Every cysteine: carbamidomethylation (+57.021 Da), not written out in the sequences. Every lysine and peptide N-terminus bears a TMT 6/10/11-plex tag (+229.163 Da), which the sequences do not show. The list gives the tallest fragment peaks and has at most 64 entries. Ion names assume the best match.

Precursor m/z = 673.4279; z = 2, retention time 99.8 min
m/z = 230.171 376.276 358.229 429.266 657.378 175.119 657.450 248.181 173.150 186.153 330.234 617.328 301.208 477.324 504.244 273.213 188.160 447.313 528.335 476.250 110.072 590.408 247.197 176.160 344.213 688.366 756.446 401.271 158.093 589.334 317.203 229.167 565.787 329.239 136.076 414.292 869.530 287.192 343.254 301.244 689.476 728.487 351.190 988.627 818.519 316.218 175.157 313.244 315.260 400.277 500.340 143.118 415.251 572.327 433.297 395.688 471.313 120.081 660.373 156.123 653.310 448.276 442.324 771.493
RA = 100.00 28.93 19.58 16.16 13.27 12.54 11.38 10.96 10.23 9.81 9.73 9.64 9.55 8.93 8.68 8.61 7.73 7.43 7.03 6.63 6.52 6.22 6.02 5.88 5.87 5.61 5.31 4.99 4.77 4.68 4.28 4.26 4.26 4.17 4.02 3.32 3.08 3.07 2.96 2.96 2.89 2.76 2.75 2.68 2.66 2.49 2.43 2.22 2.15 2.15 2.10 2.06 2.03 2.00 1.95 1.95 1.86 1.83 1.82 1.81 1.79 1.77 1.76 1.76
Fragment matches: [(376.276, "y1"), (477.324, "y2"), (590.408, "y3"), (689.476, "y4"), (818.519, "y5"), (988.627, "y7"), (358.229, "b1"), (429.266, "b2"), (528.335, "b3"), (657.378, "b4"), (756.446, "b5"), (869.530, "b6"), (330.234, "a1"), (401.271, "a2"), (500.340, "a3"), (230.171, "tag ion")]
Putative IDs:
- QAVEVLTK 99%
Mods: only the fixed ones | Monoisotopic mass: 1344.8382 Da | Precursor error: +2.2 ppm | Share of listed intensity explained: 51% | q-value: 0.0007 | Measured neutral mass: 1344.841 Da

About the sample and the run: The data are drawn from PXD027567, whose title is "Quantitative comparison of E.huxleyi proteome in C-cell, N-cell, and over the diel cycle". Biological source: Emiliania huxleyi. Proteolysis was carried out with trypsin. Instrument: Q Exactive HF (fragmentation by HCD).